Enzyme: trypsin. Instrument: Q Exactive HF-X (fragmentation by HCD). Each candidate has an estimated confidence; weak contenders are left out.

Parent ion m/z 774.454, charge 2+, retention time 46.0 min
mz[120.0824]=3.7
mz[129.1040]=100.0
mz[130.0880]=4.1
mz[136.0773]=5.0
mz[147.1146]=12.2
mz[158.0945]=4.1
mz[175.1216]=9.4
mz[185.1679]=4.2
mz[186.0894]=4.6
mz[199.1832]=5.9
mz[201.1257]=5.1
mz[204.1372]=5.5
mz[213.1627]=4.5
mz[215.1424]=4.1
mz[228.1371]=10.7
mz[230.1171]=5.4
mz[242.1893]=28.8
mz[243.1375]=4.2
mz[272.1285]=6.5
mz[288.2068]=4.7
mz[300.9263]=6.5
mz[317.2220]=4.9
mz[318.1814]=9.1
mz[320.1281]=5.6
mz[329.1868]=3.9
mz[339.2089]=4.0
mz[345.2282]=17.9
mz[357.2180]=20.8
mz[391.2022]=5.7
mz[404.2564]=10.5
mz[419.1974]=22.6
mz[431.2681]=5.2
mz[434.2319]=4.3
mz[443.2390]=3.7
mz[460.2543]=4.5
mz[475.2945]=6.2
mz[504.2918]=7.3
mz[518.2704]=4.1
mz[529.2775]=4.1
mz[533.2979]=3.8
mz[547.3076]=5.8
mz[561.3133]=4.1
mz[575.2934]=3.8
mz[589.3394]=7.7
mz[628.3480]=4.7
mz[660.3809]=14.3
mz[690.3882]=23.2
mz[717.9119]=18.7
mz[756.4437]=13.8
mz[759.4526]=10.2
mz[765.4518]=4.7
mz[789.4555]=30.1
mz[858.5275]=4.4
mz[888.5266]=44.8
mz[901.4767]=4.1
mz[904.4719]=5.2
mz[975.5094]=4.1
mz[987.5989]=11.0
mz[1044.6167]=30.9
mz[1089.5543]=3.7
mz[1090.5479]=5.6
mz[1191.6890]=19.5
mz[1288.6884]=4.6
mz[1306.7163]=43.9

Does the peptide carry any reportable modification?
No, there is none to report.

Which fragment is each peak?
120.0824 imm F; 129.1040 y1-18; 130.0880 y1-17; 147.1146 y1; 158.0945 internal NA-28; 186.0894 internal NA; 201.1257 internal VT; 242.1893 b2; 317.2220 y3; 320.1281 internal DFG; 329.1868 internal ASGL; 339.2089 b3-18; 357.2180 b3; 391.2022 internal KDF; 404.2564 y4; 419.1974 internal DFGV; 475.2945 y5; 504.2918 b4; 561.3133 b5; 589.3394 y6; 660.3809 b6; 690.3882 y7; 717.9119 y14^2; 759.4526 b7; 765.4518 p-18^2; 789.4555 y8; 858.5275 b8; 888.5266 y9; 987.5989 y10; 1044.6167 y11; 1191.6890 y12; 1306.7163 y13

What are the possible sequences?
{"LKDFGVVVTNASGLK": "confident"}

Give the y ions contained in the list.
y1, y3, y4, y5, y6, y7, y8, y9, y10, y11, y12, y13 and y14.

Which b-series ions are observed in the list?
b2, b3, b4, b5, b6, b7 and b8.

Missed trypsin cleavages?
Missed sites: 1, after K2.

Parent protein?
D-3-phosphoglycerate dehydrogenase (C122C_1263, A0ABM9V0Q5, Leuconostoc gasicomitatum), residues 78 to 92 (other genes whose proteins hold it: 1).